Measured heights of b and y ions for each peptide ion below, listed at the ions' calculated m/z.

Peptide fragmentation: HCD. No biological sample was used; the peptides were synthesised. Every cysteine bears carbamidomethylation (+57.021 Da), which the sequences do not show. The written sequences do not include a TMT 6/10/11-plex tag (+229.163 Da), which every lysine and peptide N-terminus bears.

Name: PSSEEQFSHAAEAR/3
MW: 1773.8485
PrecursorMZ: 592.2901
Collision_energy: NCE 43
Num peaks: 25
175.119 55 y1
246.156 100 y2
327.670 30 y6^2
371.186 7 y7^2
375.199 9 y3
414.255 27 b2
444.720 2 y8^2
446.236 46 y4
501.287 40 b3
508.749 1 y9^2
517.273 100 y5
629.799 3 b9^2
630.330 99 b4
654.332 50 y6
665.317 2 b10^2
700.836 2 b11^2
741.364 50 y7
759.372 74 b5
887.431 50 b6
888.432 36 y8
1016.491 4 y9
1034.499 10 b7
1121.531 9 b8
1145.533 2 y10
1448.640 1 y13

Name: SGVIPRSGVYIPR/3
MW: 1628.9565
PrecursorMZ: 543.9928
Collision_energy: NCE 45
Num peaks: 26
175.119 43 y1
272.172 38 y2
317.202 9 b1
374.224 55 b2
385.256 7 y3
420.269 7 b6^2
463.785 2 b7^2
473.292 100 b3
492.295 16 b8^2
522.801 8 y9^2
541.830 22 b9^2
548.319 15 y4
579.343 2 y10^2
586.376 43 b4
623.361 16 b10^2
647.388 4 y5
657.388 3 y12^2
683.429 1 b5
704.409 12 y6
728.430 6 b12^2
791.441 26 y7
983.584 2 b8
1044.595 3 y9
1082.652 2 b9
1157.679 2 y10
1245.715 2 b10

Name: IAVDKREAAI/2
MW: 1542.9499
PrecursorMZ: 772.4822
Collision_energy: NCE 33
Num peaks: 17
343.254 28 b1
414.291 14 b2
458.793 100 y6^2
513.360 7 b3
516.306 3 y7^2
559.320 4 y5
565.840 2 y8^2
571.377 11 b6^2
601.359 5 y9^2
628.387 76 b4
635.898 16 b7^2
671.416 15 b8^2
706.935 25 b9^2
916.578 58 y6
1031.605 5 y7
1130.673 5 y8
1201.710 17 y9

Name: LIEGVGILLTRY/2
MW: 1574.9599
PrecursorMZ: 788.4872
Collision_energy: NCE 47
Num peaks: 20
338.182 8 y2
343.254 65 b1
439.230 7 y3
456.338 26 b2
552.314 5 y4
585.381 27 b3
642.402 52 b4
665.398 5 y5
741.471 24 b5
778.482 2 y6
798.492 100 b6
835.504 6 y7
911.576 24 b7
934.572 3 y8
991.594 16 y9
1024.660 6 b8
1120.636 8 y10
1137.745 1 b9
1233.720 8 y11
1238.792 4 b10

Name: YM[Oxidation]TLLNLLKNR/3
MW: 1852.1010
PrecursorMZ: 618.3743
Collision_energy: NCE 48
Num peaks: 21
175.119 97 y1
289.162 33 y2
323.714 7 y3^2
380.256 9 y4^2
393.234 95 b1
436.798 14 y5^2
493.819 14 y6^2
540.269 19 b2
550.361 18 y7^2
606.903 100 y8^2
641.317 26 b3
646.420 25 y3
657.427 17 y9^2
754.401 15 b4
759.504 25 y4
867.485 5 b5
872.588 14 y5
986.631 35 y6
1099.715 19 y7
1212.799 10 y8
1313.847 5 y9

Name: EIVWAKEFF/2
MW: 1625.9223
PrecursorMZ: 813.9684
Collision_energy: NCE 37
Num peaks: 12
359.213 100 b1
472.297 75 b2
571.365 89 b3
593.373 40 b6^2
657.895 60 b7^2
731.429 20 b8^2
757.445 44 b4
799.455 23 y4
828.482 27 b5
870.492 42 y5
1056.572 41 y6
1155.640 14 y7

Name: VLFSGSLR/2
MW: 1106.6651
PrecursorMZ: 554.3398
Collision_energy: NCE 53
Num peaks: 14
175.119 100 y1
260.148 1 y5^2
288.203 12 y2
329.239 92 b1
375.235 3 y3
432.257 7 y4
442.323 74 b2
519.289 6 y5
589.391 23 b3
666.357 4 y6
676.423 12 b4
733.445 9 b5
779.441 4 y7
820.477 2 b6

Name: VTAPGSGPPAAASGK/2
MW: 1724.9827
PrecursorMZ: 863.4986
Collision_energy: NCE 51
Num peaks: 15
329.239 100 b1
376.276 11 y1
430.286 75 b2
433.297 15 y2
501.323 30 b3
520.329 17 y3
591.366 12 y4
598.376 2 b4
655.398 5 b5
662.403 8 y5
733.441 4 y6
742.430 5 b6
799.451 7 b7
830.493 6 y7
927.546 2 y8

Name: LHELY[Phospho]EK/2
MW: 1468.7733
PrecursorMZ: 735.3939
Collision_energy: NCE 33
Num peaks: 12
343.254 100 b1
376.276 77 y1
480.313 57 b2
505.318 15 y2
564.270 51 y6^2
609.356 40 b3
722.440 28 b4
748.348 31 y3
861.432 41 y4
990.475 11 y5
1094.512 13 b6
1127.534 62 y6

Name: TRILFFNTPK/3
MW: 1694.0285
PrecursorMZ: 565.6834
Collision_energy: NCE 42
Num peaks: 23
237.168 16 y2^2
244.163 17 b2^2
300.705 3 b3^2
331.218 3 b1
357.247 8 b4^2
376.276 43 y1
430.781 13 b5^2
473.328 100 y2
487.319 5 b2
504.316 13 b6^2
561.337 24 b7^2
574.376 10 y3
600.403 2 b3
611.861 4 b8^2
660.387 1 b9^2
688.419 9 y4
713.487 5 b4
835.488 4 y5
860.556 7 b5
982.556 2 y6
1007.624 3 b6
1121.667 6 b7
1222.715 1 b8

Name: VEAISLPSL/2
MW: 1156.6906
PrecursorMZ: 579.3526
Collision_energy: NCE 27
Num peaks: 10
132.102 1 y1
219.134 6 y2
316.187 100 y3
429.271 3 y4
458.281 2 b2
529.318 4 b3
642.402 10 b4
729.434 30 b5
842.518 64 b6
1026.603 1 b8

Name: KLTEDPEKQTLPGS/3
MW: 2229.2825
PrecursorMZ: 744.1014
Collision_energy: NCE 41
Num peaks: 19
163.071 2 y2
260.124 49 y3
294.218 14 b1^2
350.760 11 b2^2
373.208 2 y4
401.284 12 b3^2
465.805 13 b4^2
523.318 100 b5^2
571.845 2 b6^2
587.428 15 b1
636.366 5 b7^2
700.512 5 b2
814.995 5 b8^2
879.024 5 b9^2
929.548 1 b10^2
930.602 4 b4
1045.629 28 b5
1185.668 1 y9
1271.725 3 b7